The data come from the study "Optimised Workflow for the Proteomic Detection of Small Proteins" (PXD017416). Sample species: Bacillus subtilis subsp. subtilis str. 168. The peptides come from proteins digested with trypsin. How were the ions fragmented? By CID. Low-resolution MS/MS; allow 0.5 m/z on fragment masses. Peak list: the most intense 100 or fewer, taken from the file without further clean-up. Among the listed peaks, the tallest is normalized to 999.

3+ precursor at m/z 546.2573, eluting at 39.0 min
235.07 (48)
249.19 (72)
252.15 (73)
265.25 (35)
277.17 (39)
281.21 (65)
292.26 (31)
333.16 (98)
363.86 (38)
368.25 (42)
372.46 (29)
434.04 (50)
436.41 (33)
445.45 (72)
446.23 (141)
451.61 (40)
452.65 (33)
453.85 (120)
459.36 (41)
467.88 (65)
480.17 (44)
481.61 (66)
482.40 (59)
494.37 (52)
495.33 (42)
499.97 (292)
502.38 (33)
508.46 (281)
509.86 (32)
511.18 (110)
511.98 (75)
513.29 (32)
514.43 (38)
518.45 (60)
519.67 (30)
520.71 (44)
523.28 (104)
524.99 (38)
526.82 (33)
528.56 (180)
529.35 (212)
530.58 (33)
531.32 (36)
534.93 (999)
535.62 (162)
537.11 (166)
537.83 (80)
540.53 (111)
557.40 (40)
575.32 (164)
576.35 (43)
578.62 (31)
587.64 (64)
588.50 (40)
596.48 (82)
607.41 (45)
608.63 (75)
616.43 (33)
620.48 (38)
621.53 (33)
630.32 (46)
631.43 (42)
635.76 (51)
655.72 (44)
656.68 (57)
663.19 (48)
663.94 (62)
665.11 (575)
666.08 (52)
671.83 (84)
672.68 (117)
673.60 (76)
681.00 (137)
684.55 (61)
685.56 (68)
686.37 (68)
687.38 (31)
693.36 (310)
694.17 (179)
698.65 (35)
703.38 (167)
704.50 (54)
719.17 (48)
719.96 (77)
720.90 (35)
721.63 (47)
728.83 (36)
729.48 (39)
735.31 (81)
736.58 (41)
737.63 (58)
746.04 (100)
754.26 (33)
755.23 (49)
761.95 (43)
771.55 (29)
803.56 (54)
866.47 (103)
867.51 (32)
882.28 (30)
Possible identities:
* NHDKEFYQEIGEK [99%]
Elemental formula: C72H105N19O25
Bond coverage: 8 of 12
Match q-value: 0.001
Species: Bacillus subtilis
Neutral mass: 1635.750 Da
Ion assignments: 333.16 y3, 446.23 y4, 575.32 y5, 703.38 y6, 866.47 y7, 693.36 y11²⁺, 508.46 y12³⁺, 252.15 b2, 596.48 b9²⁺, 746.04 b12²⁺, 540.53 p-H2O³⁺, 576.35 y5 isotope, 704.50 y6 isotope, 867.51 y7 isotope